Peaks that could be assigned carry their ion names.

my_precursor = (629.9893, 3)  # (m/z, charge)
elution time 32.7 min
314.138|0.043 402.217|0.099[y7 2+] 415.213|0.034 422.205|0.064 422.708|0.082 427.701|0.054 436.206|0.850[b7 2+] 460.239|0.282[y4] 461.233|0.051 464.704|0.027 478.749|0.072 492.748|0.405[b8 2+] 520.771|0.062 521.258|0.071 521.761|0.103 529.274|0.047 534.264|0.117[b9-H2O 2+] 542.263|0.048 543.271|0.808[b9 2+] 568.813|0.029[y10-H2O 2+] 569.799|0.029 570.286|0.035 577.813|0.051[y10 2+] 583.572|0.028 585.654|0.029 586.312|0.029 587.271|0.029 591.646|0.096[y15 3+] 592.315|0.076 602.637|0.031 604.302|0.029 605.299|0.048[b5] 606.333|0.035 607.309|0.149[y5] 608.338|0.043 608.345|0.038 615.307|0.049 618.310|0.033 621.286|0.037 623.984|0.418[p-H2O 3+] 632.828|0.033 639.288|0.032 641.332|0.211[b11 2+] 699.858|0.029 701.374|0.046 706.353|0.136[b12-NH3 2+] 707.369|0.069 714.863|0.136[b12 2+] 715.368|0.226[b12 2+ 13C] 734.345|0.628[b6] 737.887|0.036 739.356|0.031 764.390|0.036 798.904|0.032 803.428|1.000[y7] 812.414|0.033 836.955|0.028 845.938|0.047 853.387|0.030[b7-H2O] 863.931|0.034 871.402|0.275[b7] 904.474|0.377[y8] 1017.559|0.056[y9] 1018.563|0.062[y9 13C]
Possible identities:
1. DRVSFEHLTPVFPSEK 90%
Modified residues: none
Formula: C86H130N22O26
Calculated mass: 1886.9527 Da
Precursor error: -3.5 ppm
Intensity explained: 78%
Backbone bonds with an ion: 8 of 15
Source protein: Transcription termination factor Rho (rho, A0A444W5M3)
Position in protein: 327-342
Measured neutral mass: 1886.946 Da
Residues the ladder does not order: R2-F5, P10-V11, P13-K16

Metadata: The sample comes from Flavobacterium sp. F52. Experimental condition: strain: DSM2064 (UW101); material: whole cells; medium: minimal A medium with xyloglucan. Peptides were generated by digestion with trypsin. The instrument used was Orbitrap Fusion.